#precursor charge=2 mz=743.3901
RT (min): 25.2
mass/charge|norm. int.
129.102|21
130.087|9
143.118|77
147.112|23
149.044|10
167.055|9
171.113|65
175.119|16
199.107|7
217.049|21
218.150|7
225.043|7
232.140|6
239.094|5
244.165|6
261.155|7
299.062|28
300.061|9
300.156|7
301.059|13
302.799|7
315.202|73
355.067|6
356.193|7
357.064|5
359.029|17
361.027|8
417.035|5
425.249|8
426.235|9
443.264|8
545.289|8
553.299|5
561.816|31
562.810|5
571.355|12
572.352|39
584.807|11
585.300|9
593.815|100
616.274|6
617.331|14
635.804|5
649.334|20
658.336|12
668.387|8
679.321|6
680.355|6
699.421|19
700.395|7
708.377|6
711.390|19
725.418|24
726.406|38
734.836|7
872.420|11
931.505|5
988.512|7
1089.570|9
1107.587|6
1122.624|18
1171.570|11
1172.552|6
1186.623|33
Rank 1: GIEPTGNM(+15.99)VKQPAK
Certainty: 99%
Molecular formula: C63H108N18O21S | Precursor mass error: -0.0 ppm | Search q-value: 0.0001 | Source protein: Filamin-B (Flnb, Q80X90) | Neutral mass: 1484.766 Da
Assigned peaks: y_11²⁺ 593.815 | a_2 143.118 | y_3 315.202 | b_2 171.113 | y_11 1186.623 | y_11-CH4SO²⁺ 561.816 | y_1 147.112 | y_1-H2O 129.102 | y_12-H2O²⁺ 649.334 | precursor-CH4SO²⁺ 711.390 | y_11-CH4SO 1122.624 | y_5 571.355 | y_12²⁺ 658.336 | b_11 1171.570 | y_11-H2O²⁺ 584.807 | y_11-NH3²⁺ 585.300 | y_10 1089.570 | y_1-NH3 130.087 | y_4-NH3 426.235 | y_10²⁺ 545.289 | y_4 443.264 | y_4-H2O 425.249 | b_3 300.156 | y_2 218.150 | internal-PT 199.107 | internal-PTGNM(+15.99)V 616.274 | y_8 931.505

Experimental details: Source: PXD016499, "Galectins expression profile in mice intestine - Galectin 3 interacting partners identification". Sample origin: Mus musculus. Digest: trypsin. Fragmented by HCD.